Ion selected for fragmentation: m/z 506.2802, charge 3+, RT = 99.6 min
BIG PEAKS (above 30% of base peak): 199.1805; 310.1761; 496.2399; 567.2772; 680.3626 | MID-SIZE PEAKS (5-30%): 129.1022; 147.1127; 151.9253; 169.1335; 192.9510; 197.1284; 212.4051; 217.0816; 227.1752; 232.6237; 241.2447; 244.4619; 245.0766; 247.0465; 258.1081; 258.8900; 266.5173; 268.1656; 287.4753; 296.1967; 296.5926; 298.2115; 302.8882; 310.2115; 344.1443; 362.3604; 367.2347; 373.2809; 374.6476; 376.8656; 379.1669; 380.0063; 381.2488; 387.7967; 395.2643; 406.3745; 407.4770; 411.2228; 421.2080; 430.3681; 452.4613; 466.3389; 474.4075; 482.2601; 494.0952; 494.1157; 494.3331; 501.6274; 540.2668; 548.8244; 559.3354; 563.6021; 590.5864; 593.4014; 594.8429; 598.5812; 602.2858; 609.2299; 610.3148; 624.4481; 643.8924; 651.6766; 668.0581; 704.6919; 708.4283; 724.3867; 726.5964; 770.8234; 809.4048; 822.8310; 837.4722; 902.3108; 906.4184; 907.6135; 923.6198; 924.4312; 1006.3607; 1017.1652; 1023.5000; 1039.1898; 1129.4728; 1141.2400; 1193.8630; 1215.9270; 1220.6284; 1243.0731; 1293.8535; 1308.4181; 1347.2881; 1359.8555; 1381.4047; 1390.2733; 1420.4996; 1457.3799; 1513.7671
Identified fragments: y1-H2O (129.1022); y1 (147.1127); int PV-CO (169.1335); int PV (197.1284); a2 (199.1805); int DE-CO (217.0816); b2 (227.1752); int DE (245.0766); int AGE (258.1081); int APV (268.1656); int PVV (296.1967); b3 (298.2115); y2 (310.1761); int VDE (344.1443); int APVV (367.2347); int IAPV (381.2488); b4 (395.2643); int PVVD (411.2228); y3-H2O (421.2080); a5 (466.3389); b5 (494.3331); y4 (496.2399); int PVVDE (540.2668); y5 (567.2772); b6 (593.4014); y11²⁺ (610.3148); y6 (680.3626); b7 (708.4283); y7 (809.4048); b8 (837.4722); y8-H2O (906.4184); y8 (924.4312); y9 (1023.5000)
Suggested sequence: IIAPVVDEIAGEYK, almost certain
Modified residues: none | Elemental formula: C70H113N15O22 | Theoretical neutral mass: 1515.8185 Da | Precursor error: +0.2 ppm | Explained intensity: 61% | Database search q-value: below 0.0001 | Source protein: Thioredoxin M-type, chloroplastic (TRXM, P23400) | Protein's organism: Chlamydomonas reinhardtii | Measured neutral mass: 1515.819 Da | Order not shown by the fragments: G11-E12

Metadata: The sample analysed here came from Chlamydomonas reinhardtii. Sample conditions: material: soluble secretome of mating gametes; extract: SDS-PAGE gel slice, tryptic digest. The protein sample was treated with trypsin for digestion. The instrument was Orbitrap Fusion.